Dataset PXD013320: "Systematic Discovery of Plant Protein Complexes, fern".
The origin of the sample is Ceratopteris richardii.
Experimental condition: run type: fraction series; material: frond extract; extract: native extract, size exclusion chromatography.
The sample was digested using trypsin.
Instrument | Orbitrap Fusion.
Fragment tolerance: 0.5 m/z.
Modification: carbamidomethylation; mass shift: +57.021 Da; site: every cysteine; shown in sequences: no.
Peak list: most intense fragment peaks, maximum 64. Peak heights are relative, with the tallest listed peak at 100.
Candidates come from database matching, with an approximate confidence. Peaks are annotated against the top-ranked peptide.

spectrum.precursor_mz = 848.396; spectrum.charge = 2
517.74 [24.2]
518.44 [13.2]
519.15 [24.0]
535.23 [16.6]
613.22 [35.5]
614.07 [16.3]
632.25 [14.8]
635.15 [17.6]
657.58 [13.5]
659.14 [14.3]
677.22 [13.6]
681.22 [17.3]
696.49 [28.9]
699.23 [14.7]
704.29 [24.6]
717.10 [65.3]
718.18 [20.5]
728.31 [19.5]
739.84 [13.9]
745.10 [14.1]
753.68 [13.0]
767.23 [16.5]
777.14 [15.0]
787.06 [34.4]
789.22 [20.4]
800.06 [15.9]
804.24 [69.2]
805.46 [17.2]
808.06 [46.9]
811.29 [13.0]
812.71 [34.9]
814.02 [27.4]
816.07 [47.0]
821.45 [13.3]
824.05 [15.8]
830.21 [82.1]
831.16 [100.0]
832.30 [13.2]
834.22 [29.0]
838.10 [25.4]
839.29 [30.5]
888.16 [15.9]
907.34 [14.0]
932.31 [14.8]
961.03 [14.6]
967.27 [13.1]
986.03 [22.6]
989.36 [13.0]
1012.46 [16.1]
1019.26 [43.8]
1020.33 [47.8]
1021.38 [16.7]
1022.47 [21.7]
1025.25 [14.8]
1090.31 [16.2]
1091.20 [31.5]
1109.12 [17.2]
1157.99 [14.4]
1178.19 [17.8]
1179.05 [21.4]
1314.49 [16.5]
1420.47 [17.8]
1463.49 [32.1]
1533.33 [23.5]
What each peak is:
717.10  y(7)
804.24  y(8) +S
932.31  y(9) +Q
1019.26  y(10) +S
1090.31  y(11) +A
677.22  b(6)
1178.19  b(11)
699.23  y(7)-H2O
659.14  b(6)-H2O
839.29  precursor-H2O++
718.18  y(7) 13C
Call: SM(+15.99)LEEASQSQANGSLK
Probability: 0.90
Formula: C67H114N20O29S | Calculated monoisotopic mass: 1694.7781 Da | Intensity explained: 20% | Cleavages seen: 6 of 15 | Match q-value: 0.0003 | Protein: 26S proteasome non-ATPase regulatory subunit 1 homolog (KP509_24G027100, A0A8T2RTB6) | Species: Ceratopteris richardii | Neutral mass: 1694.777 Da